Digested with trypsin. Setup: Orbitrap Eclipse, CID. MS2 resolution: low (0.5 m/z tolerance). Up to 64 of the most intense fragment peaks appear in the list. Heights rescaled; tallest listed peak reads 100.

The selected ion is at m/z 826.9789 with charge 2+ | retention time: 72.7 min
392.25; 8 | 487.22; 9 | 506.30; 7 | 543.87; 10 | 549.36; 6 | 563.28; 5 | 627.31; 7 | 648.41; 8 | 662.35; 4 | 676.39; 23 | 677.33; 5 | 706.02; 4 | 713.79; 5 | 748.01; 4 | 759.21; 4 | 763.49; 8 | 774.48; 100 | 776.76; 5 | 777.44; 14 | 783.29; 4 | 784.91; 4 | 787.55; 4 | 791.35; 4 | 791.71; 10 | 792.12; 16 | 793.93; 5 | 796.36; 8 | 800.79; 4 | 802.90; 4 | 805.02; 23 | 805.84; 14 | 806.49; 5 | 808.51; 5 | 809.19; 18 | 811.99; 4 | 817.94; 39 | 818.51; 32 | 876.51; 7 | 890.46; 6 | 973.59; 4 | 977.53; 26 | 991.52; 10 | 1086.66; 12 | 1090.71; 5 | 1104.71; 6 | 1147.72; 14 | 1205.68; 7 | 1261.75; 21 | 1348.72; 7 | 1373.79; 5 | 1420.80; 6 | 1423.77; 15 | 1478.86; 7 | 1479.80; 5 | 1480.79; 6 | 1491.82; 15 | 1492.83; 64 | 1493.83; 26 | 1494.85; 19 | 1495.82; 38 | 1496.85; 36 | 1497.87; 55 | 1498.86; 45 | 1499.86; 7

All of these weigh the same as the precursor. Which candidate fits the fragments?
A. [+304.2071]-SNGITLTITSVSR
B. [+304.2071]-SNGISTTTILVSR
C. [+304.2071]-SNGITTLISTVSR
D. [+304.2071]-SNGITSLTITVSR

Answer A: [+304.2071]-SNGITLTITSVSR.

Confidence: very high, 99%
Peak identities: b1 = 392.25, b2 = 506.30, y5 = 549.36, b3 = 563.28, a4 = 648.41, y6 = 662.35, b4 = 676.39, b4+i = 677.33, y7 = 763.49, b5 = 777.44, prec-H2O^2 = 817.94, y8 = 876.51, b6 = 890.46, b7-H2O = 973.59, y9 = 977.53, b7 = 991.52, b8-H2O = 1086.66, y10 = 1090.71, b8 = 1104.71, y11 = 1147.72, b9 = 1205.68, y12 = 1261.75, b11-H2O = 1373.79, b12 = 1478.86, b12+i = 1479.80